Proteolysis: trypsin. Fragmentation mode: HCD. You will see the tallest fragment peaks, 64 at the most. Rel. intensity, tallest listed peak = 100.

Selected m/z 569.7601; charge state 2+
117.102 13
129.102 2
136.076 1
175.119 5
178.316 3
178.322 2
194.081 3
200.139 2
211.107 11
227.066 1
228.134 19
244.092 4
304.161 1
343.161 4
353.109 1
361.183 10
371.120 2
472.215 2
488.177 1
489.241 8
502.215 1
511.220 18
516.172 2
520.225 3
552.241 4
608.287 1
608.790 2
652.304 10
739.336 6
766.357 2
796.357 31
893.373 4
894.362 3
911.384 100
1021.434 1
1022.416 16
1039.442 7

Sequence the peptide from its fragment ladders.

With m/z 569.7601 and charge 2+, the precursor has a neutral mass of 1137.506 Da.

From a start of water plus a proton (19.018), the y ions read from the C-terminal end:
y1 175.119: +156.101 = R
y2 304.161: +129.042 = E
y3 361.183: +57.022 = G
y4 489.241: +128.058 = Q
y5 652.304: +163.063 = Y
y6 739.336: +87.032 = S
y7 796.357: +57.021 = G
y8 911.384: +115.027 = D
y9 1039.442: +128.058 = Q
Whole peptide (MH+) minus the last y ion: 99.07 = V

b ladder as read from the N-terminus, with a proton (1.007) as the base:
b2 228.134: +227.127 = a gap that fits A + R, or L/I + N, or Q + V (order open)
b3 343.161: +115.027 = D

This spectrum was matched to VQDGSYQGER, which has a computed mass of 1137.505 Da.

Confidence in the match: 0.99
What each peak is:
136.076 → imm. Y
175.119 → y1
200.139 → a2
211.107 → b2-17
228.134 → b2
244.092 → QD internal
304.161 → y2
343.161 → b3
361.183 → y3
472.215 → y4-17
489.241 → y4
511.220 → y9-18^2
520.225 → y9^2
652.304 → y5
739.336 → y6
796.357 → y7
893.373 → y8-18
894.362 → y8-17
911.384 → y8
1021.434 → y9-18
1022.416 → y9-17
1039.442 → y9